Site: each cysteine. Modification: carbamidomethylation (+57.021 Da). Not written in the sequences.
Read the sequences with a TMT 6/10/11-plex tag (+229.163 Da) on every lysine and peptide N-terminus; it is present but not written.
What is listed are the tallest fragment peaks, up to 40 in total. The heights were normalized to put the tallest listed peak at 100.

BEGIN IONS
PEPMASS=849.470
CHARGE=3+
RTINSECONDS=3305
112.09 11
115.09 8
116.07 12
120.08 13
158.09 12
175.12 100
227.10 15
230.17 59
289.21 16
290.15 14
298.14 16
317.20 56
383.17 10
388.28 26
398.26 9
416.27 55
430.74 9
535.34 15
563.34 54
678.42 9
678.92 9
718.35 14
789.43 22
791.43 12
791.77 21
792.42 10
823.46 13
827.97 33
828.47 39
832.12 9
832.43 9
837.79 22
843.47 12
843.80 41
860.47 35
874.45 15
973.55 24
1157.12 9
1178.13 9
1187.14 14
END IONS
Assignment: SVFPEAIIIRPSDIFGREDR [near certain, 99%]
Mods: only the fixed ones | Formula: C112[13C]4H185N30[15N]O33 | Bond coverage: 10 of 19 | Protein: NADH dehydrogenase [ubiquinone] 1 alpha subcomplex subunit 9, mitochondrial (Ndufa9, Q9DC69) | Protein positions: 193-212 | Residues whose order the peaks leave open: P4-E5, I8-R10, P11-D13, I14-E18
Fragment assignments: 112.09 (imm R-17) | 120.08 (imm F) | 158.09 (y1-17) | 175.12 (y1) | 227.10 (internal PE) | 230.17 (cleaved tag) | 289.21 (a1) | 290.15 (y2) | 298.14 (internal PEA) | 317.20 (b1) | 388.28 (a2) | 398.26 (b2-18) | 416.27 (b2) | 535.34 (a3) | 563.34 (b3) | 678.42 (b10^2+) | 678.92 (b10^2+ 13C) | 789.43 (b5) | 827.97 (b13^2+) | 828.47 (b13^2+ 13C) | 843.47 (parent-18^3+) | 843.80 (parent-17^3+) | 860.47 (b6) | 874.45 (y7-18) | 973.55 (b7) | 1178.13 (b19-17^2+)

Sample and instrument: Sample: Mus musculus. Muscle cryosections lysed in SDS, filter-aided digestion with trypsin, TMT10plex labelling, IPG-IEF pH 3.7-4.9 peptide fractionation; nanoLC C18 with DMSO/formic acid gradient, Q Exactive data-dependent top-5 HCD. Sample details: strain: C57BL/6 background; material: tibialis anterior muscle; health: mixed: healthy and Duchenne muscular dystrophy models; multiplexed genotypes: wild type, mdx, mdx52 (3 mice each); fraction: IEF fraction 64. The digestion used trypsin. Instrument: Q Exactive; fragmentation: HCD.